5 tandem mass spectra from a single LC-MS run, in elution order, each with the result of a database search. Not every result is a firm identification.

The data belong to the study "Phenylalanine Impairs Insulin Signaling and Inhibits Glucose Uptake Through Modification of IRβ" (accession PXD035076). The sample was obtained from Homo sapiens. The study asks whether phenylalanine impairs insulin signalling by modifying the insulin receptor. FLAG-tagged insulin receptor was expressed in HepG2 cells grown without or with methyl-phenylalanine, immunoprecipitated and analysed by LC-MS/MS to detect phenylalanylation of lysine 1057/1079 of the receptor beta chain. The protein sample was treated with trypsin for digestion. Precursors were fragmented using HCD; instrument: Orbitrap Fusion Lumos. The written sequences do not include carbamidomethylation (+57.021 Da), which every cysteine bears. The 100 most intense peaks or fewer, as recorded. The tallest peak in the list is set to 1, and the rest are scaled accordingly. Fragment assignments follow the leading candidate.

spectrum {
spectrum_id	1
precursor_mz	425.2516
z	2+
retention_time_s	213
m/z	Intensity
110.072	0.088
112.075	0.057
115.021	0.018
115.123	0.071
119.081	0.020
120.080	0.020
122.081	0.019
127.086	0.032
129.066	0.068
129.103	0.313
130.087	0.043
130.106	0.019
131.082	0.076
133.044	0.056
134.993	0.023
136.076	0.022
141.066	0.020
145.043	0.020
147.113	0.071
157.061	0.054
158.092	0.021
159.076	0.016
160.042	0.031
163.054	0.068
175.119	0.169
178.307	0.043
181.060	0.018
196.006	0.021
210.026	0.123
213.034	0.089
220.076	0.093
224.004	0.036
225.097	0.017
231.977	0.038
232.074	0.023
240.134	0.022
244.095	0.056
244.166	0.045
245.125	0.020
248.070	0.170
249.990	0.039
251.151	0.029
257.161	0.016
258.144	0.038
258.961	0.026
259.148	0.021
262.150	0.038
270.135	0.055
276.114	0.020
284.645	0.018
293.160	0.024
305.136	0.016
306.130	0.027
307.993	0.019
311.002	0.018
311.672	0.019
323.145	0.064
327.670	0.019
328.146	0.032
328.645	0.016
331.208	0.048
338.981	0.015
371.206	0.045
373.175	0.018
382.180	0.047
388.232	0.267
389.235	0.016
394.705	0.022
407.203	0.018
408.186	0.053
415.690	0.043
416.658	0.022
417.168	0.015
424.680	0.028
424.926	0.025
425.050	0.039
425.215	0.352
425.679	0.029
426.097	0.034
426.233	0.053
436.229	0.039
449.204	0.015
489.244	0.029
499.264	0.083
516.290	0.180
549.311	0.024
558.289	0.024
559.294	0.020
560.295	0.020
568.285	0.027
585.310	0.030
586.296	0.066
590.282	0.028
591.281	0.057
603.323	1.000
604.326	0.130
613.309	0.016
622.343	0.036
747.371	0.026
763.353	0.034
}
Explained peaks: nothing assigned
Sequence: not identified

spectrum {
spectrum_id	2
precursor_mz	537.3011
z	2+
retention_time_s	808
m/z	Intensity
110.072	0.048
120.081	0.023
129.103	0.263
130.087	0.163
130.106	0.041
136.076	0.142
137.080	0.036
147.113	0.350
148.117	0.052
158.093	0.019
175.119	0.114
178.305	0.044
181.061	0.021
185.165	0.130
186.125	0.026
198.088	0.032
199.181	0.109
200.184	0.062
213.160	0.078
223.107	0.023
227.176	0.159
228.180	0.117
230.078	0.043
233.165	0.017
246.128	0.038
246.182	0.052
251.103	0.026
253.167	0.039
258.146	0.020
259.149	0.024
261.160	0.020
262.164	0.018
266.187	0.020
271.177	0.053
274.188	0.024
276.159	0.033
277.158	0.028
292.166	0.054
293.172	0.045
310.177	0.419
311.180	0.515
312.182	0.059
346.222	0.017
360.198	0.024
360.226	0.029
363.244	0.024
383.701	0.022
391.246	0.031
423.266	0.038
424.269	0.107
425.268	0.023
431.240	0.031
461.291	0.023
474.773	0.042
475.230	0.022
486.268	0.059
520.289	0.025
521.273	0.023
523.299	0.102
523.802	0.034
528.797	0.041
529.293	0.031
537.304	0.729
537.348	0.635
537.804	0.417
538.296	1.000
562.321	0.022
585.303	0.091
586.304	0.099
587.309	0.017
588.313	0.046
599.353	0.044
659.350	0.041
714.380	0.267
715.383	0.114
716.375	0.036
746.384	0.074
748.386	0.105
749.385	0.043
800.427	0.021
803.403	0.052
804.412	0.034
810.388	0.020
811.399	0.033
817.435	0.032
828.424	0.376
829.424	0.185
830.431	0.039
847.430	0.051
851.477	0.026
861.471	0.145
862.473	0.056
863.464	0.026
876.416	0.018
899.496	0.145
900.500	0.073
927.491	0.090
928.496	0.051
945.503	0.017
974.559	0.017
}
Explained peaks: 147.113 y1 | 246.182 y2 | 360.226 y3 | 486.268 b4 | 599.353 b5 | 714.380 b6 | 828.424 b7 | 927.491 b8 | 129.103 y1-H2O | 130.087 y1-NH3 | 253.167 b2-NH3 | 811.399 b7-NH3 | 800.427 a7 | 899.496 a8 | 537.304 precursor++ | 130.106 y1-H2O iso1 | 148.117 y1 iso1 | 537.804 precursor++ iso1 | 715.383 b6 iso1 | 829.424 b7 iso1 | 830.431 b7 iso2 | 900.500 a8 iso1 | 928.496 b8 iso1
Sequence: LRSEIDNVK
Reliability: highly likely

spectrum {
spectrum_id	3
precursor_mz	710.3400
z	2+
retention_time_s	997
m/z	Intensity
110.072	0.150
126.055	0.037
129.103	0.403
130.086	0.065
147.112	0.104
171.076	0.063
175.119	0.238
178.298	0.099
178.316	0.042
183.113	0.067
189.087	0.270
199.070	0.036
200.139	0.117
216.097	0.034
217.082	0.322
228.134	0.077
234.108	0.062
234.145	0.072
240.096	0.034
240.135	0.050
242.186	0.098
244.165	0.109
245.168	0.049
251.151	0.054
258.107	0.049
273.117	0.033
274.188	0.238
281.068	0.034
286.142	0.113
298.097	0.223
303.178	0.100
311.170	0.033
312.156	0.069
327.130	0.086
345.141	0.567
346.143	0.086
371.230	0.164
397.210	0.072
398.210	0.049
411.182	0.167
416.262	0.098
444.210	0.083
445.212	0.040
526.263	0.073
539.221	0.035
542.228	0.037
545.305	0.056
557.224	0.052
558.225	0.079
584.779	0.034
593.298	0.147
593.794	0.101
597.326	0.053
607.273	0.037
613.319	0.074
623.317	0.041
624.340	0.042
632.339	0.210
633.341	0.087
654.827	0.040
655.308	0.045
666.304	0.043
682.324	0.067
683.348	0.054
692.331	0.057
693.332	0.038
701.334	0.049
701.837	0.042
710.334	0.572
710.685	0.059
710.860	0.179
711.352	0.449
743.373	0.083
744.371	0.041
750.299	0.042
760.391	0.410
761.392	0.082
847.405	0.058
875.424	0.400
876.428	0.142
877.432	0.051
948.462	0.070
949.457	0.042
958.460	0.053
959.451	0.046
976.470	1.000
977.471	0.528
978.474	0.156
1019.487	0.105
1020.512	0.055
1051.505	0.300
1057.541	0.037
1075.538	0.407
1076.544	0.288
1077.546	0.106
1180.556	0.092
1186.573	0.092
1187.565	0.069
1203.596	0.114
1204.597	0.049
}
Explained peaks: nothing assigned
Sequence: unassigned

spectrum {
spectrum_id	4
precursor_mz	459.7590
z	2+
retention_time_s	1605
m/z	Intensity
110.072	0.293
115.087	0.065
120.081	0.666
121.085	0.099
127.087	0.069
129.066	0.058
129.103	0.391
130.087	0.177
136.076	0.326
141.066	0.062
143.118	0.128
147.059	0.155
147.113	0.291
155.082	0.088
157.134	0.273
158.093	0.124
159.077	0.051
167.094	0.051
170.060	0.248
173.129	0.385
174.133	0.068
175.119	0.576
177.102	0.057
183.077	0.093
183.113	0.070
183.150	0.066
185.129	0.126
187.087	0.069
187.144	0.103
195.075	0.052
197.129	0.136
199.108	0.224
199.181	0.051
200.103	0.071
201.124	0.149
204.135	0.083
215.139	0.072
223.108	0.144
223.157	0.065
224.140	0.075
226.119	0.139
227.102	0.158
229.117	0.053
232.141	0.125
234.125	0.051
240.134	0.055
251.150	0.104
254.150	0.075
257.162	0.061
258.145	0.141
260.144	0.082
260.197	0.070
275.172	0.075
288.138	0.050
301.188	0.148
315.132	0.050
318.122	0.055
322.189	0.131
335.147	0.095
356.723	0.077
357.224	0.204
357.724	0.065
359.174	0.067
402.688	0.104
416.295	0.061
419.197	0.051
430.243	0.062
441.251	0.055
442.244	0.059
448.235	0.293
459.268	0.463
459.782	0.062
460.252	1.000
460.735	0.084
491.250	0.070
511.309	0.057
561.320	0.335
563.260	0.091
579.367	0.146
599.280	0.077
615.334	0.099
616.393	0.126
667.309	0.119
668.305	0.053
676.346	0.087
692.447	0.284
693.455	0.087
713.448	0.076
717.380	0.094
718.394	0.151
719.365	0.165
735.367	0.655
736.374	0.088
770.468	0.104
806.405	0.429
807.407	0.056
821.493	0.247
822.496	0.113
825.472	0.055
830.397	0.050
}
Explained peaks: 147.113 y1 | 275.172 y2 | 718.394 y6 | 201.124 b2 | 258.145 b3 | 129.103 y1-H2O | 130.087 y1-NH3 | 257.162 y2-H2O | 183.113 b2-H2O | 240.134 b3-H2O | 173.129 a2 | 174.133 a2 iso1
Sequence: SLGLLCQK
Reliability: less likely

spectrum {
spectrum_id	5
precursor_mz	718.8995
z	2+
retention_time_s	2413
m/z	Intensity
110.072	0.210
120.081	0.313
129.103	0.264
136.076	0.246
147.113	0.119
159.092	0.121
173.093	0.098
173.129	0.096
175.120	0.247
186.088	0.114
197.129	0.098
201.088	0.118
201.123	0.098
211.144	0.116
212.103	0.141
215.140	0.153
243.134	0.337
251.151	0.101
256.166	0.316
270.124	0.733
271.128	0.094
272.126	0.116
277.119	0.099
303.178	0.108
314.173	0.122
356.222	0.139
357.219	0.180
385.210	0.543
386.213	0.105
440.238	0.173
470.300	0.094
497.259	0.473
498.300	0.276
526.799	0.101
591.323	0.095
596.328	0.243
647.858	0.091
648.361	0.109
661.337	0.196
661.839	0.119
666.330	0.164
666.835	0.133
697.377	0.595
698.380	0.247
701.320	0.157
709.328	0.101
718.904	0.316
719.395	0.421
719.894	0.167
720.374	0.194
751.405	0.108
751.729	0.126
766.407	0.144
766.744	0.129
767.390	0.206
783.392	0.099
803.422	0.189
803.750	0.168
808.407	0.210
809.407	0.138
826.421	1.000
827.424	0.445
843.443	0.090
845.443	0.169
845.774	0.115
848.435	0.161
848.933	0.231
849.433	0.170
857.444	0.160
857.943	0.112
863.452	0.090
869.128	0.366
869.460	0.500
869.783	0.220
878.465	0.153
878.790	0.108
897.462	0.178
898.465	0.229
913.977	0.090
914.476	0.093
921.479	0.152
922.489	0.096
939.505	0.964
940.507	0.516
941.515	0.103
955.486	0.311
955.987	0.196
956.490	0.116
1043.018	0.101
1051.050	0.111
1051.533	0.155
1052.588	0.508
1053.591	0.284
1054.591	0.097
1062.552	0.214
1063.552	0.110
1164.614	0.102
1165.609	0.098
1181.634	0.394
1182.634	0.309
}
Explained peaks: nothing assigned
Sequence: none found